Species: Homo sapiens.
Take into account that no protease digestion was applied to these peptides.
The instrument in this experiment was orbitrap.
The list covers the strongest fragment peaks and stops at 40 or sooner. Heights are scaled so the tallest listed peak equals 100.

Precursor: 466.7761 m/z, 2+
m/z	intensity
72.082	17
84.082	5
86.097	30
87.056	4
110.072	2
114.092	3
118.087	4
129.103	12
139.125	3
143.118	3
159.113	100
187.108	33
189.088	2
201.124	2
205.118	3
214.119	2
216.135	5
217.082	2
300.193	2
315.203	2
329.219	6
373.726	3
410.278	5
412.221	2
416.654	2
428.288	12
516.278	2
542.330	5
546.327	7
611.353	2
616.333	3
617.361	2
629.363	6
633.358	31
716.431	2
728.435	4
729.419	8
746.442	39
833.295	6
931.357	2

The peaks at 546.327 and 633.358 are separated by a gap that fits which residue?
Between the peaks lies a gap of 87.031, matching serine (S), for which the residue mass is 87.032.

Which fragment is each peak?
{"a2": 159.113, "y7": 746.442, "b2": 187.108, "y6": 633.358, "imm. L/I": 86.097, "imm. V": 72.082, "internal VISK": 428.288, "y7-NH3": 729.419, "y5": 546.327, "internal ISK": 329.219, "internal SK": 216.135, "imm. K-NH3": 84.082, "imm. N": 87.056, "b7": 728.435, "y1": 118.087, "y2": 205.118, "y7^2+": 373.726, "y6-NH3": 616.333, "internal SKV": 315.203, "internal IS": 201.124, "b3": 300.193, "internal VN": 214.119}

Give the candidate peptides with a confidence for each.
SVISKVNSV
Match probability: 90%

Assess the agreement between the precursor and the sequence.
From the calculated m/z, 466.7742, an error of +4.1 ppm follows.

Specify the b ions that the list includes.
b2, b3 and b7.

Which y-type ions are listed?
y1, y2, y5, y6 and y7.